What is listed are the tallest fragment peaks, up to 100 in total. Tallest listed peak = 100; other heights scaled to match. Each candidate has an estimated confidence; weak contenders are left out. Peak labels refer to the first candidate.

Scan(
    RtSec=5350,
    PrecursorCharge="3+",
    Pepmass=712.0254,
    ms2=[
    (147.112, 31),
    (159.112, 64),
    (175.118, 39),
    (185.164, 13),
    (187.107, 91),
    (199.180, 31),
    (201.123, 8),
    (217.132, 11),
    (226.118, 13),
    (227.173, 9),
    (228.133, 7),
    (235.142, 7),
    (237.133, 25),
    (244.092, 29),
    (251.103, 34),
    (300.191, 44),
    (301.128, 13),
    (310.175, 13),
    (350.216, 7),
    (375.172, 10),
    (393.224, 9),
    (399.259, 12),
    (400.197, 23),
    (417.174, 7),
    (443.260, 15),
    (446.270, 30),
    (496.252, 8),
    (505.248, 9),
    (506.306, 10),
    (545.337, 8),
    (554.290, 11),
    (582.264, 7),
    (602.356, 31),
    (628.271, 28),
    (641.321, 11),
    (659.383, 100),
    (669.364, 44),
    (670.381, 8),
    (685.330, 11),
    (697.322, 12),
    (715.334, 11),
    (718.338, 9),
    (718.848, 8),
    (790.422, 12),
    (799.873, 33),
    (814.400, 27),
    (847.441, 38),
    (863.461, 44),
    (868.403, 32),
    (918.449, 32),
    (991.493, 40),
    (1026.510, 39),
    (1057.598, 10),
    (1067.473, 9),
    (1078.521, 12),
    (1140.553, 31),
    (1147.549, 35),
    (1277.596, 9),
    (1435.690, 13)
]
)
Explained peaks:
175.118 y1 +R
393.224 y3 +AF
506.306 y4 +I
669.364 y5 +Y
863.461 y7 +GH
1026.510 y8 +Y
1140.553 y9 +N
1277.596 y10 +H
1435.690 y12 +GT
718.338 y12^2+
799.873 y13^2+ +Y
868.403 y14^2+ +H
187.107 b2 +SV
300.191 b3 +I
399.259 b4 +V
505.248 y8-NH3^2+
159.112 a2
350.216 internal-IVH
400.197 internal-VHY
Candidate sequences:
- SVIVHYGTHNYGHYIAFR [0.99]
Intensity explained: 42%
Protein match: Ubiquitin carboxyl-terminal hydrolase 1 (UBP1, P25037)
Species: Saccharomyces cerevisiae

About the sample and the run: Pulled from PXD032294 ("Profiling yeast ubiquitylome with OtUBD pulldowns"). The sample was obtained from Saccharomyces cerevisiae. Yeast grown in YPD to mid-log phase and lysed by cryogrinding with NEM. Lysate was native or urea-denatured, then pulled down with OtUBD or control resin and eluted with glycine pH 2.5. Proteins were MMTS-alkylated, trypsin-digested and analysed by LC-MS/MS on a Q Exactive. Sample conditions: material: whole cell lysate, affinity pulldown eluate; medium: YPD; time: mid-exponential phase. The digestion used trypsin. The mass spectrometer used for acquisition was Q Exactive.